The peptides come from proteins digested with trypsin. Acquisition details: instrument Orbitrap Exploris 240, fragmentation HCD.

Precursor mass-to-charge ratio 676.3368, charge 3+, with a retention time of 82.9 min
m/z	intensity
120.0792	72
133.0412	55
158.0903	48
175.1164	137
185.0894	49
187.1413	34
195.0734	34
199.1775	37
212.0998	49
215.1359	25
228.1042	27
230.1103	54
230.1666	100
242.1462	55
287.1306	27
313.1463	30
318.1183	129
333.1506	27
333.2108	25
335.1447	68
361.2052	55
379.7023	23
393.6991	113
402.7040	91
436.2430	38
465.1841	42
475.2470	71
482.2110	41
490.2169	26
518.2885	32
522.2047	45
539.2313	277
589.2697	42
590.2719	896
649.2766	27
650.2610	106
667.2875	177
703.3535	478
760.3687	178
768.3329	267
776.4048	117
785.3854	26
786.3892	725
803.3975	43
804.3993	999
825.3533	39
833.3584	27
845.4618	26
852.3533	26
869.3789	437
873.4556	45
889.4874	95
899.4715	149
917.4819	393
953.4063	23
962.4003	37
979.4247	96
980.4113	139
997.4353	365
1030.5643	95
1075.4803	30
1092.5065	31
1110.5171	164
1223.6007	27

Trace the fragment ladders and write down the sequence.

The neutral mass is 2025.989 Da for the 3+ precursor at m/z 676.3368.

The y ladder begins at 19.018 (water plus a proton) and is read from the C-terminus:
y1 175.1164: +156.0986 = R
y2 335.1447: +160.0283 = C(+57.02)
y3 482.2110: +147.0663 = F
y4 539.2313: +57.0203 = G
y5 667.2875: +128.0562 = Q
y6 768.3329: +101.0454 = T
y7 869.3789: +101.0460 = T
y8 997.4353: +128.0564 = Q
y9 1110.5171: +113.0818 = L/I
y10 1223.6007: +113.0836 = L/I
Mass difference, last y ion to MH+: 803.40 = residues not identified by this step

Series: b; read from: N-terminus; start: a proton (1.007):
b1 361.2052: +360.1979 = M with the terminal +229.16
b2 475.2470: +114.0418 = N
b3 590.2719: +115.0249 = D
b4 703.3535: +113.0816 = L/I
b5 804.3993: +101.0458 = T
b6 917.4819: +113.0826 = L/I
b7 1030.5643: +113.0824 = L/I

The matching peptide is (tmt)-MNDLTIIQTTQGFC(cam)R; 2026.018 Da is its calculated mass. The steps do not tell L from I, so the letters chosen there are not shown by the ladders.

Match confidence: 99%
Annotation:
804.40  b5
590.27  b3
786.39  b5-H2O
703.35  b4
869.38  y7
917.48  b6
997.44  y8
539.23  y4
768.33  y6
667.29  y5
1110.52  y9
899.47  b6-H2O
980.41  y8-NH3
175.12  y1
318.12  y2-NH3
776.40  a5
650.26  y5-NH3
230.17  cleaved tag
979.42  y8-H2O
889.49  a6
1030.56  b7
120.08  Imm-F
475.25  b2
335.14  y2
242.15  internal IQ
133.04  Imm-C(cam)
361.21  b1
230.11  internal QT
212.10  internal QT-H2O
158.09  y1-NH3
522.20  y4-NH3
465.18  y3-NH3
482.21  y3
187.14  internal LT-CO
1092.51  y9-H2O
1223.60  y10
287.13  internal TQG
333.15  internal QGF
490.22  y8-H2O++
852.35  y7-NH3
333.21  a1
215.14  internal LT